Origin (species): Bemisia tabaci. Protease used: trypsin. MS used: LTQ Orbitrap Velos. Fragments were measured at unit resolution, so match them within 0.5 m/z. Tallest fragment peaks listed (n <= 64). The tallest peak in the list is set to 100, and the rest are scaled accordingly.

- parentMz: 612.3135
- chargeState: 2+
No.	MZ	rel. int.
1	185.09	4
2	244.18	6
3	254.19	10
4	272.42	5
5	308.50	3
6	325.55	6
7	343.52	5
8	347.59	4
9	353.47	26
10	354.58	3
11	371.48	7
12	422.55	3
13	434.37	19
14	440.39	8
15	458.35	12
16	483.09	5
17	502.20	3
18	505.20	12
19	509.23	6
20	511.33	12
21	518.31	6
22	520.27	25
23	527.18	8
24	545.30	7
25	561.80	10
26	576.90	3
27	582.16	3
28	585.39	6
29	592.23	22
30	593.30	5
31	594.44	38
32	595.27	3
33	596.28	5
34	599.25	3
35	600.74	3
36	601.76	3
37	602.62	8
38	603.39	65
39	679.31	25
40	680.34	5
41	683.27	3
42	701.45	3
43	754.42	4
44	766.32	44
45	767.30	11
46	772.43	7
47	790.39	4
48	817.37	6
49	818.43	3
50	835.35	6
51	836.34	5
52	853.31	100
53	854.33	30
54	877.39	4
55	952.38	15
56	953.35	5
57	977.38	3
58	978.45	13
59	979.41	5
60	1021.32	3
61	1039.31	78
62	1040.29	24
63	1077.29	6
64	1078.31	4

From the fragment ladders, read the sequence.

The precursor, m/z 612.3135 with charge state 2+, has neutral mass 1222.612 Da.

y series, C-terminal end first, starting from the mass of water plus a proton (19.018):
y 434.37: +415.35 = unidentified residues
y 505.20: +70.83 = A
y 592.23: +87.03 = S
y 679.31: +87.08 = S
y 766.32: +87.01 = S
y 853.31: +86.99 = S
y 952.38: +99.07 = V
y 1039.31: +86.93 = S
How far from the last y ion to MH+? 184.31 = possibly A + L/I, or P + S (order not shown)

Stepping through the b ions from the N-terminus, beginning from a proton (1.007):
b2 185.09: +184.08 = possibly A + L/I, or P + S (order not shown)
b 458.35: +273.26 = possibly S + W (order not shown)
b 545.30: +86.95 = S
b 790.39: +245.09 = possibly M + N (order not shown)
b 877.39: +87.00 = S
(MH+ - H2O) less the final b ion: 328.22 = unidentified residues

Combined: {184.08}SVSSSSAS{328.22}. These steps give only the mass of each gap.

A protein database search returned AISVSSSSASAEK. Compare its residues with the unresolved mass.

AI weighs 184.121, for the gap of 184.08.
AEK weighs 328.175, for the gap of 328.22.
The whole peptide comes to 1222.604 Da, against 1222.612 measured.

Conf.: 90%
Assignments: b2 = 185.09, a3 = 244.18, b3-18 = 254.19, y4 = 434.37, b5 = 458.35, y5 = 505.20, y11-18^2+ = 511.33, y11^2+ = 520.27, b6-18 = 527.18, b6 = 545.30, y12^2+ = 576.90, y6 = 592.23, y6 iso1 = 593.30, p-18^2+ = 603.39, y7 = 679.31, y7 iso1 = 680.34, y8 = 766.32, y8 iso1 = 767.30, b9-18 = 772.43, b9 = 790.39, y9-18 = 835.35, y9 = 853.31, y9 iso1 = 854.33, b10 = 877.39, y10 = 952.38, y10 iso1 = 953.35, y11 = 1039.31, y11 iso1 = 1040.29